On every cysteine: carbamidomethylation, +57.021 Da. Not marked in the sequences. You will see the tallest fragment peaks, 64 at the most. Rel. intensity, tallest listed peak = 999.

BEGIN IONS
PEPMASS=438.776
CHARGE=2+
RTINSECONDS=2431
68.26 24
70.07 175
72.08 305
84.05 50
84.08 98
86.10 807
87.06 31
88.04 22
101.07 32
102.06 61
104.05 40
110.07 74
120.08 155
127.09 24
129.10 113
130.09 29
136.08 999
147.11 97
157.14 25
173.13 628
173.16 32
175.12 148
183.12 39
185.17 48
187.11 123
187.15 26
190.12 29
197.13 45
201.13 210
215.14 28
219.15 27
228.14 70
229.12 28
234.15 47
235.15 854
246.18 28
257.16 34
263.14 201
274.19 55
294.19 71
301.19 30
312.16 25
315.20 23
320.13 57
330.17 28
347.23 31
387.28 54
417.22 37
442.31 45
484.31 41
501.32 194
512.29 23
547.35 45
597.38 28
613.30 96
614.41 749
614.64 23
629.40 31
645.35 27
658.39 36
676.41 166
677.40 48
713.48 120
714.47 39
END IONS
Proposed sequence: YVLNIVR (prob. 0.99)
Modified residues: none
Molecular formula: C41H69N11O10
Calculated mass: 875.5229 Da
Intensity explained: 59%
Cleavages seen: 6 of 6
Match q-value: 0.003
Protein match: Sodium/potassium-transporting ATPase subunit beta-1 (ATP1B1, P05026)
Protein positions: 101-107
Precursor neutral mass: 875.537 Da
Termini: one end was not made by the enzyme
Residues whose order the peaks leave open: none
Ion assignments: Y immonium 136.08 | a2 235.15 | L/I immonium 86.10 | y5 614.41 | V immonium 72.08 | b2 263.14 | y4 501.32 | y1 175.12 | y6 713.48 | int(LN) 228.14 | y2 274.19 | y3 387.28 | y2-NH3 257.16 | N immonium 87.06 | y5-NH3 597.38

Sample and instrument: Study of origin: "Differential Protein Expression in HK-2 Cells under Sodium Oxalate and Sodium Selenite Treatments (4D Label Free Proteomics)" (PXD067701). Origin (species): Homo sapiens. Proteolysis: trypsin. Acquisition details: instrument Q Exactive, fragmentation HCD.